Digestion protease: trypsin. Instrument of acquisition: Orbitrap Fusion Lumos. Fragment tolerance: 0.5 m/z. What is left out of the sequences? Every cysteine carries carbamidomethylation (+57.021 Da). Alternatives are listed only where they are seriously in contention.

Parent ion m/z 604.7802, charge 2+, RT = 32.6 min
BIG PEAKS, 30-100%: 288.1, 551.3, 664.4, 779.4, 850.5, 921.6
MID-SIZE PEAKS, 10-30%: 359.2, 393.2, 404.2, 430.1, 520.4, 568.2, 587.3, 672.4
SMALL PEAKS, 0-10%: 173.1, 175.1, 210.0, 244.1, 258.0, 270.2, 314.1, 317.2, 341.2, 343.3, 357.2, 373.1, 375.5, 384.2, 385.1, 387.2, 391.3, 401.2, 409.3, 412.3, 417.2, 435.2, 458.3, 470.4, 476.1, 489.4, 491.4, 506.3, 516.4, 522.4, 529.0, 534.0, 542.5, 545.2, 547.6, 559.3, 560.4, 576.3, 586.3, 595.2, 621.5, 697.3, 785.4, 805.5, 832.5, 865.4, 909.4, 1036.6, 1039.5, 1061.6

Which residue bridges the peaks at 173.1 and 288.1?
The gap is 115.0, which matches aspartate (D), residue mass 115.0.

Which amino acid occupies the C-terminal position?
Arginine [R].

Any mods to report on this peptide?
No, there is none to report.

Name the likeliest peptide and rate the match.
DGDAADLFSAAR (prob. 99%)

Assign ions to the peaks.
b_2 = 173.1; y_1 = 175.1; b_3-18 = 270.2; b_3 = 288.1; y_3 = 317.2; b_4-18 = 341.2; b_4 = 359.2; y_4-17 = 387.2; y_4 = 404.2; b_5-18 = 412.3; b_5 = 430.1; b_6 = 545.2; y_5 = 551.3; y_6 = 664.4; y_7 = 779.4; y_8-18 = 832.5; y_8 = 850.5; y_9 = 921.6; y_10 = 1036.6

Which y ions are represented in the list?
y1, y3, y4, y5, y6, y7, y8, y9 and y10.

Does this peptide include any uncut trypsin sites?
There are none.

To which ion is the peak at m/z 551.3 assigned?
The peak at m/z 551.3 belongs to y_5, i.e. the last 5 residues (FSAAR), charge 1+.